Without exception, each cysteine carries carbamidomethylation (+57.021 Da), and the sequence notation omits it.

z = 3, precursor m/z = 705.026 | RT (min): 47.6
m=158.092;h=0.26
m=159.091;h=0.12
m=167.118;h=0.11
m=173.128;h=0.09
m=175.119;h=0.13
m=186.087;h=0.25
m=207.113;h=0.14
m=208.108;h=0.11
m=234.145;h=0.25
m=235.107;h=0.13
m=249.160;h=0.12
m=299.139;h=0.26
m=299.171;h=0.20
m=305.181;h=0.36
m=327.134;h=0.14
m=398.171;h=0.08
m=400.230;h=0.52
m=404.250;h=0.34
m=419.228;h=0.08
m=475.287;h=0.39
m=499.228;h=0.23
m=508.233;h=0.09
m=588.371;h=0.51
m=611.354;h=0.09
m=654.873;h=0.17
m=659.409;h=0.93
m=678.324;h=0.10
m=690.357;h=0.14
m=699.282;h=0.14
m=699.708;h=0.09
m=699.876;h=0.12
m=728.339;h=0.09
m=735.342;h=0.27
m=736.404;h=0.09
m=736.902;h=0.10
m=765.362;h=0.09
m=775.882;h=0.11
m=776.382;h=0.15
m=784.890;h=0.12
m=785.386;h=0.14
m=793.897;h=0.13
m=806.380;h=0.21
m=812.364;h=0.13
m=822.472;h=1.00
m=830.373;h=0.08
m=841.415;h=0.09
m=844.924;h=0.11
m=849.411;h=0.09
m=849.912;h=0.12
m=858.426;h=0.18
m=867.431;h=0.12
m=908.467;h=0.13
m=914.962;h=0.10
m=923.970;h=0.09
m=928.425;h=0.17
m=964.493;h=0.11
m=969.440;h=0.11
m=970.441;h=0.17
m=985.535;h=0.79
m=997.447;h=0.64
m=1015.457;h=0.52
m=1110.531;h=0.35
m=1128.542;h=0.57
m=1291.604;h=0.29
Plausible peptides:
1. NAIGAHGGSYSIYYALAVASK: confident, 99%
Calculated mass: 2112.0640 Da
Intensity explained: 65%
Measured neutral mass: 2112.056 Da
Order taken from the database: N1-A2, G4-G8, S20-K21
Assignments: 234.145 (y2), 305.181 (y3), 404.250 (y4), 475.287 (y5), 588.371 (y6), 659.409 (y7), 822.472 (y8), 985.535 (y9), 964.493 (y19(2+)), 186.087 (b2), 299.171 (b3), 678.324 (b8), 765.362 (b9), 928.425 (b10), 1015.457 (b11), 508.233 (b11(2+)), 1128.542 (b12), 1291.604 (b13), 997.447 (b11-H2O), 499.228 (b11-H2O(2+)), 1110.531 (b12-H2O), 158.092 (a2), 207.113 (YA-CO internal), 235.107 (YA internal), 299.139 (YY-CO internal), 327.134 (YY internal), 398.171 (YYA internal), 419.228 (YALA internal)

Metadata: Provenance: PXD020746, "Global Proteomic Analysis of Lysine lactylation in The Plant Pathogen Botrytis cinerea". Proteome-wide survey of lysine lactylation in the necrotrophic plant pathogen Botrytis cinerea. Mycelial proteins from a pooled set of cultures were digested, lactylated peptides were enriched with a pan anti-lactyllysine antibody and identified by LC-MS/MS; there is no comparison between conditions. Digestion enzyme: trypsin. The fragmentation method was HCD, and the measurements were made on Q Exactive HF.